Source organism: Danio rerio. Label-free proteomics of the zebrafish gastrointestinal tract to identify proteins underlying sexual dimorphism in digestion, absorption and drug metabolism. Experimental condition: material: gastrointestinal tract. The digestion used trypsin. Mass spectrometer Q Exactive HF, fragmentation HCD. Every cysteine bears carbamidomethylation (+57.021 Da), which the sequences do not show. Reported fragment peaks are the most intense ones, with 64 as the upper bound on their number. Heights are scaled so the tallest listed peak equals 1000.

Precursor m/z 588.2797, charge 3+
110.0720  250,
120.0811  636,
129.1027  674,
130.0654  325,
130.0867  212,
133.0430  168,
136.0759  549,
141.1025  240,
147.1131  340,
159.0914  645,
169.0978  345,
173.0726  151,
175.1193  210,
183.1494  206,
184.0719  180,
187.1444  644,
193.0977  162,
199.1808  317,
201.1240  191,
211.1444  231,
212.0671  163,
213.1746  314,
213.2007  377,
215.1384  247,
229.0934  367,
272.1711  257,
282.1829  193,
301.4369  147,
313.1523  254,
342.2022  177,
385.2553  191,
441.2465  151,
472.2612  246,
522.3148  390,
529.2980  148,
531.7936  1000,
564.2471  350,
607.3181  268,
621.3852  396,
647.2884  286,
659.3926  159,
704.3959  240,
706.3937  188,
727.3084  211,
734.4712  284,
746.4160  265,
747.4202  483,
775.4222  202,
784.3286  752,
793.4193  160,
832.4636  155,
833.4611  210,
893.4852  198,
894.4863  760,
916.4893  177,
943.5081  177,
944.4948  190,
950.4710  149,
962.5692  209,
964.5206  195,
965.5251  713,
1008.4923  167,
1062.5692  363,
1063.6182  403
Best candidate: GELHGIVSWGYGCAEK
Probability correct: 0.90
Formula: C78H115N21O24S | Precursor mass error: +1.6 ppm | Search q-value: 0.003 | Source protein: trypsin (prss59.1, F1R894) | Location: 204-219 | Species: Danio rerio | Observed mass: 1761.817 Da | Order not shown by the fragments: G1-I6, G12-E15
Fragment matches: imm H at 110.0720, y1-H2O at 129.1027, y1-NH3 at 130.0867, imm C(cam) at 133.0430, imm Y at 136.0759, y1 at 147.1131, imm W at 159.0914, y5 at 564.2471, b6 at 607.3181, b7 at 706.3937, y6 at 727.3084, y7 at 784.3286, b8 at 793.4193